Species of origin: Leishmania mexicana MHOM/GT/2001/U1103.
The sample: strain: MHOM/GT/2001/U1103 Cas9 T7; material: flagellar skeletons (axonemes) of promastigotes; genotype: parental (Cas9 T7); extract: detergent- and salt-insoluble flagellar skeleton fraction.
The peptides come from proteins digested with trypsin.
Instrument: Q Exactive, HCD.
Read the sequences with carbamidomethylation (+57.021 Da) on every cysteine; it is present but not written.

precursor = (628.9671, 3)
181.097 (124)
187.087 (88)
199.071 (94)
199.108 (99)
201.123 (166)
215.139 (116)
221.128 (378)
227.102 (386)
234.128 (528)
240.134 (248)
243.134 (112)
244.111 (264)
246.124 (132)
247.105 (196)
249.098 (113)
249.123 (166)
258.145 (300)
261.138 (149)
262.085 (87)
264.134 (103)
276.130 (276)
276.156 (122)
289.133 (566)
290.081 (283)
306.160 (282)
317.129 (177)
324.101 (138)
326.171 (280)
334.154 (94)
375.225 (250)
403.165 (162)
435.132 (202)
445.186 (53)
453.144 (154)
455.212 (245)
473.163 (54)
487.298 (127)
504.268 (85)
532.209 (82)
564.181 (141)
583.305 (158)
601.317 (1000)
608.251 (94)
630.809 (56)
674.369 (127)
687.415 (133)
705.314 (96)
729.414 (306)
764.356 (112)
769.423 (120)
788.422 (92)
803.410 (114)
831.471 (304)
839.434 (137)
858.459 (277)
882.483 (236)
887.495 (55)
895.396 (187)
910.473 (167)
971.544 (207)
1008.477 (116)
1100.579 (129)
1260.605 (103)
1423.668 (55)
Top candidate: WFQYCELEKPEVEK [near certain]
Formula: C87H125N19O26S
Cleavages seen: 11 of 13
Protein's organism: Leishmania mexicana
Measured neutral mass: 1883.879 Da
Assignments: y2-H2O 258.145, y2 276.156, a2 306.160, int(PEV) 326.171, b2 334.154, y3 375.225, int(CEL) 403.165, int(YCE-H2O) 435.132, b3-NH3 445.186, int(YCE) 453.144, int(PEVE) 455.212, y4 504.268, int(CELE) 532.209, y5-H2O 583.305, y5 601.317, b4-NH3 608.251, y10^2 630.809, y6 729.414, y7 858.459, y8 971.544, y9 1100.579, y10 1260.605, y11 1423.668